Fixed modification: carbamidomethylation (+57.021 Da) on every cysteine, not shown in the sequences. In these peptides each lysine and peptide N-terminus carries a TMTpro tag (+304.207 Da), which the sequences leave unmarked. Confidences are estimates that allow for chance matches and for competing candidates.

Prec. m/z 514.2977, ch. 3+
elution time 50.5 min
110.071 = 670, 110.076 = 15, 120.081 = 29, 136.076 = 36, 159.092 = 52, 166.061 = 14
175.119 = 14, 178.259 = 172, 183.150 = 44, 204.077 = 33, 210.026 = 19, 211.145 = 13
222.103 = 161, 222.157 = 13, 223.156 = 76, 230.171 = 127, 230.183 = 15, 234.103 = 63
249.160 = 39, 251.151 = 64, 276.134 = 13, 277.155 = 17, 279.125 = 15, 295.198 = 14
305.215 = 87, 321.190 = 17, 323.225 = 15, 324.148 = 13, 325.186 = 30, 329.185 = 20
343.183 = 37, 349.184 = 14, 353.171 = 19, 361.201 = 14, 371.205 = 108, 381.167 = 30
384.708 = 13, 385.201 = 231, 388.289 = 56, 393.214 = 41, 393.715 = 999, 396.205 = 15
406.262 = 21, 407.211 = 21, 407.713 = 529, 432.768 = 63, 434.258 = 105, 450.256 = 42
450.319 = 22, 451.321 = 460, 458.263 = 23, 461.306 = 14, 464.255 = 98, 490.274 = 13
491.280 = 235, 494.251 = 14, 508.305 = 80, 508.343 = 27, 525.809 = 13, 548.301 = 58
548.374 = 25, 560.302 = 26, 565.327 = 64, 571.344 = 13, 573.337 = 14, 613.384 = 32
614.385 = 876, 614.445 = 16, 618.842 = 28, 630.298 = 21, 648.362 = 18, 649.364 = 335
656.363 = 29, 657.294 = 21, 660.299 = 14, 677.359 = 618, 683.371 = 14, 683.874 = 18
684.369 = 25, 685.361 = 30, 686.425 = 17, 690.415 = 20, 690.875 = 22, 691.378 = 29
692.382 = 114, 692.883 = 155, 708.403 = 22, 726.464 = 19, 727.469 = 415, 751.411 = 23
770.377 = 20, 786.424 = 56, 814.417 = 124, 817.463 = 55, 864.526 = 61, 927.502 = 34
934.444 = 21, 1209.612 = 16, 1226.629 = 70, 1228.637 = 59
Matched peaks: 451.321 is y(1), 614.385 is y(2), 727.469 is y(3), 864.526 is y(4), 432.768 is y(4) 2+, 525.809 is y(5) 2+, 434.258 is b(1), 491.280 is b(2), 677.359 is b(3), 814.417 is b(4), 407.713 is b(4) 2+, 927.502 is b(5), 464.255 is b(5) 2+, 406.262 is a(1), 649.364 is a(3), 786.424 is a(4), 223.156 is int(HL-CO), 249.160 is int(LY-CO), 251.151 is int(HL), 277.155 is int(LY), 324.148 is int(WH), 381.167 is int(GWH), 494.251 is int(GWHL), 110.071 is imm. H, 136.076 is imm. Y, 159.092 is imm. W, 305.215 is tag ion
Suggested sequence: EGWHLYK [almost certain]
Modifications: only the fixed ones
Formula: C61[13C]14H111N13[15N]4O17
Precursor mass error: +1.2 ppm
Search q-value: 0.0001
Species: Mus musculus
Precursor neutral mass: 1539.871 Da
Residues the ladder does not order: none

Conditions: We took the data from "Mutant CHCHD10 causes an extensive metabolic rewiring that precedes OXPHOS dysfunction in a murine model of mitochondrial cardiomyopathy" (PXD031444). The sample under study is from Mus musculus. Sample conditions: material: heart. Proteins were proteolysed with trypsin. Spectra from Orbitrap Fusion Lumos, fragmentation method HCD.